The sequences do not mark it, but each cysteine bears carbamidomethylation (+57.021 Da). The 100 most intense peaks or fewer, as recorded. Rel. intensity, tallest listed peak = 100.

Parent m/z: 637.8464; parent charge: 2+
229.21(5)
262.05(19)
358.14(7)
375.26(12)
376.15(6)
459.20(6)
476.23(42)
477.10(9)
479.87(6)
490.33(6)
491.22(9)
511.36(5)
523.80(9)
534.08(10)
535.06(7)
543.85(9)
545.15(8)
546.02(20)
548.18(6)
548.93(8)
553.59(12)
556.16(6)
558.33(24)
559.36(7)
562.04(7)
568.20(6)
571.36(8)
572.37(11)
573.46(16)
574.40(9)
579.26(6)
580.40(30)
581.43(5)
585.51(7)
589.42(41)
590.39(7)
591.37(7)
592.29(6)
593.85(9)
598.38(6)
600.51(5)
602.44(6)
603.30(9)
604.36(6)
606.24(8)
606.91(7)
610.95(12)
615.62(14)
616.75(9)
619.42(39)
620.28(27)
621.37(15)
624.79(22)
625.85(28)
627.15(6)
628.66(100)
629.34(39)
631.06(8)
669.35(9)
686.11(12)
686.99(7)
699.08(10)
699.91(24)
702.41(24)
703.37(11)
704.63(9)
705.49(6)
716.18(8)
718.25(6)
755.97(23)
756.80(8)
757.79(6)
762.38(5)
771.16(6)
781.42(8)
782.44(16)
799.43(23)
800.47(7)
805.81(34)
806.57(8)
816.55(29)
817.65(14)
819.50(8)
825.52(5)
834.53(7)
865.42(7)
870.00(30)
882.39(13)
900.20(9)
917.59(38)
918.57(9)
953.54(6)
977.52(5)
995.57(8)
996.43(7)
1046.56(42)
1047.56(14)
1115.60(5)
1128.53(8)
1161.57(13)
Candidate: LDETNLLTIDK [0.99]
Formula: C55H95N13O21
Precursor error: +1.3 ppm
Explained intensity: 42%
Bond coverage: 10 of 10
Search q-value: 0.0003
Taxon: Ceratopteris richardii
Observed mass: 1273.678 Da
Residues the ladder does not order: none
Assigned peaks: 229.21: b2 | 262.05: y2 | 375.26: y3 | 476.23: y4 | 477.10: y4 iso1 | 523.80: y9++ | 556.16: b5-NH3 | 571.36: y5-H2O | 572.37: y5-NH3 or y10-H2O++ | 573.46: b5 | 589.42: y5 | 590.39: y5 iso1 | 628.66: prec-H2O++ | 669.35: b6-NH3 | 702.41: y6 | 703.37: y6 iso1 | 781.42: b7-H2O | 782.44: b7-NH3 | 799.43: b7 | 800.47: b7 iso1 | 816.55: y7 | 817.65: y7 iso1 | 882.39: b8-H2O | 917.59: y8 | 918.57: y8 iso1 | 995.57: b9-H2O | 1046.56: y9 | 1047.56: y9 iso1 | 1128.53: b10 | 1161.57: y10

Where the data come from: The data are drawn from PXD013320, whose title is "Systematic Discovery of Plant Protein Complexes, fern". Species sampled: Ceratopteris richardii. Sample details: run type: fraction series; material: frond extract; extract: native extract, size exclusion chromatography. The peptides come from proteins digested with trypsin. Instrument for these spectra: Orbitrap Fusion. Expect fragment mass errors of up to 0.5 m/z.